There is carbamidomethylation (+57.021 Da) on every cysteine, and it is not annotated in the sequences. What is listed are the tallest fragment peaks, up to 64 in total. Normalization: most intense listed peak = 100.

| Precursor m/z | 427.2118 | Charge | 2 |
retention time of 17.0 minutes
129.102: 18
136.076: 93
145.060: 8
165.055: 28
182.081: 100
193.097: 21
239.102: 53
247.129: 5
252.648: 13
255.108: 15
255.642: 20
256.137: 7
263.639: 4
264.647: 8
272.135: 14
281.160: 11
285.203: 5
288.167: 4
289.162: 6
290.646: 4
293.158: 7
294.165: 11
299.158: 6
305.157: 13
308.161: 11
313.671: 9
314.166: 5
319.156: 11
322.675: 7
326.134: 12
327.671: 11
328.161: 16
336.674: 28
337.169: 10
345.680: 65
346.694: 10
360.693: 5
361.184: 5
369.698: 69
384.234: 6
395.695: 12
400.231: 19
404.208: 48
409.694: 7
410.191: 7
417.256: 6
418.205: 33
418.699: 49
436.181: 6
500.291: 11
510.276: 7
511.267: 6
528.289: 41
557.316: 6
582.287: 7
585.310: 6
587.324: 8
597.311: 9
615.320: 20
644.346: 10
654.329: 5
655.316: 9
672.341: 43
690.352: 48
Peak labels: imm Y = 136.076 | int. SG = 145.060 | y_1 = 182.081 | y_2 = 239.102 | b_2-NH3 = 255.108 | b_4-H2O 2+ = 255.642 | b_4-NH3 2+ = 256.137 | b_4 2+ = 264.647 | b_2 = 272.135 | int. RK = 285.203 | b_5-H2O 2+ = 299.158 | b_5 2+ = 308.161 | y_3 = 326.134 | b_6-H2O 2+ = 327.671 | b_6-NH3 2+ = 328.161 | b_6 2+ = 336.674 | y_6-H2O 2+ = 360.693 | y_6-NH3 2+ = 361.184 | y_6 2+ = 369.698 | b_3 = 400.231 | parent-H2O 2+ = 418.205 | parent-NH3 2+ = 418.699 | y_4-H2O = 436.181 | a_4 = 500.291 | b_4-H2O = 510.276 | b_4-NH3 = 511.267 | b_4 = 528.289 | y_5 = 582.287 | a_5 = 587.324 | b_5-H2O = 597.311 | b_5 = 615.320 | a_6 = 644.346 | b_6-H2O = 654.329 | b_6-NH3 = 655.316 | b_6 = 672.341
Top hit: DRKQSGY
Confidence in the match: near certain
Formula: C35H56N12O13
Intensity explained: 65%
Backbone bonds with an ion: 6 of 6
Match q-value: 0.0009
Measured neutral mass: 852.409 Da

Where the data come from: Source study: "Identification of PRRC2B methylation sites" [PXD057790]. The sample was prepared from Homo sapiens. The sample: strain: HEK 293T; extract: chymotrypsin digest. Proteins were proteolysed with chymotrypsin. Data were collected with HCD fragmentation on Q Exactive.